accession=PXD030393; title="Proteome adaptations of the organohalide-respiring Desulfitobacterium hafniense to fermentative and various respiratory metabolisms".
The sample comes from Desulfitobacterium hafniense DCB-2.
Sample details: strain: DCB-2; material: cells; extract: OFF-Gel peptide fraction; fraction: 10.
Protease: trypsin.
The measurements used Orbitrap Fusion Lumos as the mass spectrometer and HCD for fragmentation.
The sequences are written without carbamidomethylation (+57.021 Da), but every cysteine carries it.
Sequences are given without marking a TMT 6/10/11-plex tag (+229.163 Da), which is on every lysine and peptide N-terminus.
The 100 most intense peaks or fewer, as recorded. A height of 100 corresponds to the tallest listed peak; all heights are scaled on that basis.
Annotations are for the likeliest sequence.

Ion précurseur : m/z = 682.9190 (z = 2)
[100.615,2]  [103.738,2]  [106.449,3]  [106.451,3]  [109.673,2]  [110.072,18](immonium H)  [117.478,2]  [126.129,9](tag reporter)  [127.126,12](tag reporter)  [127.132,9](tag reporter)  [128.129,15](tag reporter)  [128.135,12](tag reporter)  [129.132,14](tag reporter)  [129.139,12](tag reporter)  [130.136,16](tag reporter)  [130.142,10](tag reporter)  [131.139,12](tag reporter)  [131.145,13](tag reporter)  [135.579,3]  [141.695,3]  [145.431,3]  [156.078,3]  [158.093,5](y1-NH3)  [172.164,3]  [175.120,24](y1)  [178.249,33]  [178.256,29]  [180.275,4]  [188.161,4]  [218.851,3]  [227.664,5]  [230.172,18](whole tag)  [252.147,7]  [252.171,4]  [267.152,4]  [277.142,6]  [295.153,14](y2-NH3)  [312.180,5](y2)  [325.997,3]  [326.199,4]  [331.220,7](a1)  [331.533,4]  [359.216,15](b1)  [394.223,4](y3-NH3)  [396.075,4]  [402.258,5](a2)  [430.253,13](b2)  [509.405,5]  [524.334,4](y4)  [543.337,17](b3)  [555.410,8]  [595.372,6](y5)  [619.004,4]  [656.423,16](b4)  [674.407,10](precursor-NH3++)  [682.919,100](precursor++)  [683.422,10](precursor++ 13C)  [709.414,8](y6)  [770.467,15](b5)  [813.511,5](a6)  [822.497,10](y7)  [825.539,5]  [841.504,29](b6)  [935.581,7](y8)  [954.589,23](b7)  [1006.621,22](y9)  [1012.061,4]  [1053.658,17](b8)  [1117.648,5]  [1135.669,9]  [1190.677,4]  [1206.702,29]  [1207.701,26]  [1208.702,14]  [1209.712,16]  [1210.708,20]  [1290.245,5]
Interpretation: EALLNALVHR
Probability correct: 99%
Not ruled out: none
Mods: only the fixed ones; Elemental formula: C58[13C]4H106N17[15N]O16; Precursor error: +7.0 ppm; Cleavages seen: 9 of 9; Precursor neutral mass: 1363.823 Da